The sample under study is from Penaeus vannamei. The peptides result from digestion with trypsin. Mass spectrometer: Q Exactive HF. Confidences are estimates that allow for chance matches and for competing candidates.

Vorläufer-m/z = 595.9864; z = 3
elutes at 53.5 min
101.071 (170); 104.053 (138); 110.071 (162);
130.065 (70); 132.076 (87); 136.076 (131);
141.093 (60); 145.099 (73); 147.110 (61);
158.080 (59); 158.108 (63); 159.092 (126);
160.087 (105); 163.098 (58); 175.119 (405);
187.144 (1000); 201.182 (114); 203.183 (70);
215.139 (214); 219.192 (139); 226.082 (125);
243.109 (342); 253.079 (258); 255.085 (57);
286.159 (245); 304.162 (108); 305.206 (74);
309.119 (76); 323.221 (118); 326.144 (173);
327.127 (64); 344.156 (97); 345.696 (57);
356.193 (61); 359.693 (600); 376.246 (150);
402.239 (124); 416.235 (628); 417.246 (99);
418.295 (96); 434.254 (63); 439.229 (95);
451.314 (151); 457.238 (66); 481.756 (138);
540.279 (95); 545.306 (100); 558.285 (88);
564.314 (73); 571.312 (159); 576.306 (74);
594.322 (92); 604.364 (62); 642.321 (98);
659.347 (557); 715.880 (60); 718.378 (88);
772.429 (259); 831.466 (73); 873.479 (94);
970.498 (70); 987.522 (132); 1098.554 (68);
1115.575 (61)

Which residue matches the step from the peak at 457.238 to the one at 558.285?
The residue mass of threonine (T) is 101.048, which matches the gap of 101.047.

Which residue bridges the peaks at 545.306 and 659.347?
The interval measures 114.041 and matches asparagine (N), residue mass 114.043.

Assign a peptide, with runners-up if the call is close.
TINQTIQNTLNQLER (0.99)

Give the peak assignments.
a2 187.144; y5 659.347; y1 175.119; y6 772.429; b2 215.139; int(NQT-H2O) 326.144; Q immonium 101.071; y8 987.522; y2 304.162; y4 545.306; y3 417.246; y5-NH3 642.321; int(NQT) 344.156; b5-H2O 540.279; b4-H2O 439.229; y7 873.479; b5 558.285; y8-NH3 970.498; y9-NH3 1098.554; b4 457.238; y9 1115.575; int(INQ) 356.193

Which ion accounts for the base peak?
Assignment for m/z 187.144: a2, i.e. the first 2 residues (TI), charge 1+, minus CO.

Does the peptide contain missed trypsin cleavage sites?
Missed sites: 0.